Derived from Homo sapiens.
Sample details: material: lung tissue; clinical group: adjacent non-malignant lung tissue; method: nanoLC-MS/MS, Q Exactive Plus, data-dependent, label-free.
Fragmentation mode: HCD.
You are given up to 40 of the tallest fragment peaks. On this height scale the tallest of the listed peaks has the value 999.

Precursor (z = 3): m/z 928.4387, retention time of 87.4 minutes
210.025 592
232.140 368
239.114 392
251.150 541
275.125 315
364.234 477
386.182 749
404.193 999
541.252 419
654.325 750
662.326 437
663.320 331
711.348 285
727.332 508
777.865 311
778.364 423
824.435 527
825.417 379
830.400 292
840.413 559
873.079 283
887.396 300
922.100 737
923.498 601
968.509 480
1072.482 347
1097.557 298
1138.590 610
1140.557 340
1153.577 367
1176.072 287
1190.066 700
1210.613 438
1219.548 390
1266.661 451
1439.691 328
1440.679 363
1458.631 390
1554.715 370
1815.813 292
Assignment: YPIEHGIITNWDDMEKIWHHTF at M+1
Posterior probability: 90%
Modified residues: none | Chemical formula: C130H180N32O35S | Monoisotopic mass: 2781.3010 Da | Share of listed intensity explained: 55% | Backbone bonds with an ion: 10 of 21 | Precursor neutral mass: 2782.294 Da (M+1 peak) | Order not shown by the fragments: Y1-I8, T9-N10, W11-D12, H20-F22
Fragment matches:
404.19,y3 +HTF
541.25,y4 +H
727.33,y5 +W
840.41,y6 +I
968.51,y7 +K
1097.56,y8 +E
923.50,b8
1138.59,b10 +TN
1439.69,b12 +WD
1554.72,b13 +D
777.87,b13²⁺
1190.07,b19²⁺
386.18,y3-H2O
654.33,b11-NH3²⁺
711.35,b12-H2O²⁺
922.10,precursor-H2O³⁺
239.11,int. HT
275.13,int. HH
778.36,b13²⁺ isotope